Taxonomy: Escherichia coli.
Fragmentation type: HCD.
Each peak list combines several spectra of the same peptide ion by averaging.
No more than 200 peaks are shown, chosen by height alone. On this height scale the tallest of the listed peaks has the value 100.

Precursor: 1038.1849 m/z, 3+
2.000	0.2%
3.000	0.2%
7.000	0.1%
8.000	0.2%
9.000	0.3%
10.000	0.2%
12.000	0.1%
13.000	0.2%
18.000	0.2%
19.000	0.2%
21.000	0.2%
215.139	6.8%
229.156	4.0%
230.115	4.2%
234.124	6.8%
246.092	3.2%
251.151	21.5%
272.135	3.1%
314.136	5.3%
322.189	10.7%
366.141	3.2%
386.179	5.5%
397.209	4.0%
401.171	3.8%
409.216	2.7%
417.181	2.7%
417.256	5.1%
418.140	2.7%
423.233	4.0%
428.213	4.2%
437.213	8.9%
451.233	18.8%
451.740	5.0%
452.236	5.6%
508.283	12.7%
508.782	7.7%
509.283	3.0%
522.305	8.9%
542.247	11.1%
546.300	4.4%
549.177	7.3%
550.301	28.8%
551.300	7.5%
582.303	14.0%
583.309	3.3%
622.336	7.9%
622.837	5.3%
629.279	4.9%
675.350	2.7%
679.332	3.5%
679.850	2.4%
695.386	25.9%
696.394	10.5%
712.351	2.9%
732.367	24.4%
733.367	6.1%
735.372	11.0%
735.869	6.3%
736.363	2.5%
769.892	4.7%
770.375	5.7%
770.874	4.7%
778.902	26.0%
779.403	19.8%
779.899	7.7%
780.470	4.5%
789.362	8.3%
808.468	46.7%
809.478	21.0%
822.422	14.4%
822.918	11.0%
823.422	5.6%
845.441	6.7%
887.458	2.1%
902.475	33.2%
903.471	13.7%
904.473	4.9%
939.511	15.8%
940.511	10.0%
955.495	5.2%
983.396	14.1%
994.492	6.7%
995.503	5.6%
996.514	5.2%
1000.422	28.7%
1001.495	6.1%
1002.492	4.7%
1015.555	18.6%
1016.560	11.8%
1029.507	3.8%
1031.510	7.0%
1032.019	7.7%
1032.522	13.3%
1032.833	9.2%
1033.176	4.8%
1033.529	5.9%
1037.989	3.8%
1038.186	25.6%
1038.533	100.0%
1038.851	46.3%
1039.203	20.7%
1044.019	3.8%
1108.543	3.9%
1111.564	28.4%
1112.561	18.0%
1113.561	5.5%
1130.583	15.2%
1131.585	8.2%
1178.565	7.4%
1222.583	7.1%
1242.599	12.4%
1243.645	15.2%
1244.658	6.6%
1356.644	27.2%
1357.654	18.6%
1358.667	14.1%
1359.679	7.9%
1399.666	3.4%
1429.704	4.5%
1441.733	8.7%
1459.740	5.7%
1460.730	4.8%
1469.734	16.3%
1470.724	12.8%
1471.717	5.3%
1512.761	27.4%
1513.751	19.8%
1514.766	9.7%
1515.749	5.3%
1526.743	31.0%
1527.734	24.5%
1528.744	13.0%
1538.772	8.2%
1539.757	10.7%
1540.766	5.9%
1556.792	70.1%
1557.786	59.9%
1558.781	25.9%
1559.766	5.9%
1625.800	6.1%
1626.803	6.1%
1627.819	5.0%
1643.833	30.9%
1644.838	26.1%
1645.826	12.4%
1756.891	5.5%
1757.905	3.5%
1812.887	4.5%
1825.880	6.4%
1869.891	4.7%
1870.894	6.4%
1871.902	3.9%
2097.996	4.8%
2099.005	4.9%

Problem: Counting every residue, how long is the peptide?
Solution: Residues: 28.

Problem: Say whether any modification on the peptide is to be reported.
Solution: No modification to report.

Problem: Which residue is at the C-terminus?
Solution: K, lysine.

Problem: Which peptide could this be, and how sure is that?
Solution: RDNPVLIMGDMNISPTDLDIGIGEENRK (very high, 99%)

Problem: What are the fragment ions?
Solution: {"246.092": "MN internal", "272.135": "b2", "314.136": "PTD internal", "386.179": "b3", "401.171": "SPTD internal", "417.181": "IMGD internal", "417.256": "y3", "418.140": "GDMN internal", "423.233": "y7++", "451.740": "y8++", "452.236": "y8++ 13C", "508.283": "y9++", "508.782": "y9++ 13C", "509.283": "y9++ 13C2", "542.247": "PTDLD internal", "546.300": "y4", "582.303": "b5", "583.309": "b5 13C", "622.336": "y11++", "622.837": "y11++ 13C", "675.350": "y5", "679.850": "y12++", "695.386": "b6", "696.394": "b6 13C", "732.367": "y6", "733.367": "y6 13C", "735.372": "b13++", "735.869": "b13++ 13C", "736.363": "b13++ 13C2", "769.892": "b14-H2O++", "770.375": "b14-NH3++", "770.874": "b14-NH3++ 13C", "780.470": "a7", "808.468": "b7", "809.478": "b7 13C", "822.422": "y15++", "822.918": "y15++ 13C", "823.422": "y15++ 13C2", "845.441": "y7", "902.475": "y8", "903.471": "y8 13C", "904.473": "y8 13C2", "939.511": "b8", "940.511": "b8 13C", "1001.495": "y18++", "1015.555": "y9", "1016.560": "y9 13C", "1032.522": "prec-NH3+++", "1038.186": "prec+++", "1111.564": "b10", "1112.561": "b10 13C", "1113.561": "b10 13C2", "1130.583": "y10", "1131.585": "y10 13C", "1242.599": "b11", "1243.645": "y11", "1244.658": "y11 13C", "1356.644": "b12", "1357.654": "b12 13C", "1358.667": "b12 13C2", "1359.679": "b12 13C3", "1441.733": "y13-H2O", "1459.740": "y13", "1460.730": "y13 13C", "1469.734": "b13", "1470.724": "b13 13C", "1471.717": "b13 13C2", "1538.772": "b14-H2O", "1539.757": "b14-NH3", "1540.766": "b14-NH3 13C", "1556.792": "prec++", "1625.800": "y15-H2O", "1626.803": "y15-H2O 13C", "1627.819": "y15-H2O 13C2", "1643.833": "y15", "1644.838": "y15 13C", "1645.826": "y15 13C2", "1756.891": "y16", "1757.905": "y16 13C", "1869.891": "b17", "1870.894": "b17 13C", "1871.902": "b17 13C2", "2097.996": "b19", "2099.005": "b19 13C"}

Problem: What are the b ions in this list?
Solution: b2, b3, b5, b6, b7, b8, b10, b11, b12, b13, b17 and b19.

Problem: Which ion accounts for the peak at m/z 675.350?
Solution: Ion: y5. m/z: 675.350. Corresponds to the last 5 residues (EENRK), charge 1+.

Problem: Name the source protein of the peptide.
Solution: Exodeoxyribonuclease III (xthA, P09030), residues 142 to 169.

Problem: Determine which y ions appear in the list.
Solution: y3, y4, y5, y6, y7, y8, y9, y10, y11, y12, y13, y15, y16 and y18.